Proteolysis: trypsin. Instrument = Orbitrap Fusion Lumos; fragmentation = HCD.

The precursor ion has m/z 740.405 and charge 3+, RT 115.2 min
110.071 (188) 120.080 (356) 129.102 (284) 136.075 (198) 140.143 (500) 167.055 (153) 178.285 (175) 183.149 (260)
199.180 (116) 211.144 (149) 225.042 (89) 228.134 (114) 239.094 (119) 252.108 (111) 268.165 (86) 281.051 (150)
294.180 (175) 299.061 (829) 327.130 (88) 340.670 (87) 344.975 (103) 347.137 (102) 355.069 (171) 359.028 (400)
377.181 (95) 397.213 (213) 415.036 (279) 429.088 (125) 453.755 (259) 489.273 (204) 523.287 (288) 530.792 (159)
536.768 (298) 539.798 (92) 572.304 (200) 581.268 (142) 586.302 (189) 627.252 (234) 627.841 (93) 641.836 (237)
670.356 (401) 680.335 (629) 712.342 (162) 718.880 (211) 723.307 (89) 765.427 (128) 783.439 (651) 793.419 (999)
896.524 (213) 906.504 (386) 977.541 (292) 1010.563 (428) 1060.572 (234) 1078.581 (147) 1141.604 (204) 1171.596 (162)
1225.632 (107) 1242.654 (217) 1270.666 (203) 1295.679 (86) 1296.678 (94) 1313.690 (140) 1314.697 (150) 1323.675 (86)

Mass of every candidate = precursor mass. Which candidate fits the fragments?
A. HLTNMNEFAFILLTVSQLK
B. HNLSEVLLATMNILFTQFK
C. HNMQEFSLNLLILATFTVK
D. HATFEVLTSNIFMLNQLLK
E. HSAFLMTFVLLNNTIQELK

B (HNLSEVLLATMNILFTQFK). For the b and y ions, the match counts are 0 for A, 23 for B, 1 for C, 0 for D and 0 for E.

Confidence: 0.99
Peak labels: [(110.071, "imm. H"), (120.080, "imm. F"), (129.102, "y1-H2O"), (228.134, "internal NL"), (252.108, "b2"), (294.180, "y2"), (340.670, "b6++"), (347.137, "internal TMN"), (377.181, "internal FTQ"), (397.213, "b7++"), (453.755, "b8++"), (489.273, "b9++"), (523.287, "y4"), (530.792, "b10-H2O++"), (539.798, "b10++"), (581.268, "b5"), (670.356, "y5"), (680.335, "b6"), (718.880, "b13++"), (765.427, "y6-H2O"), (783.439, "y6"), (793.419, "b7"), (896.524, "y7"), (906.504, "b8"), (977.541, "b9"), (1010.563, "y8"), (1060.572, "b10-H2O"), (1078.581, "b10"), (1141.604, "y9"), (1225.632, "y10-NH3"), (1242.654, "y10"), (1295.679, "y11-H2O"), (1296.678, "y11-H2O isotope"), (1313.690, "y11"), (1314.697, "y11 isotope"), (1323.675, "b12")]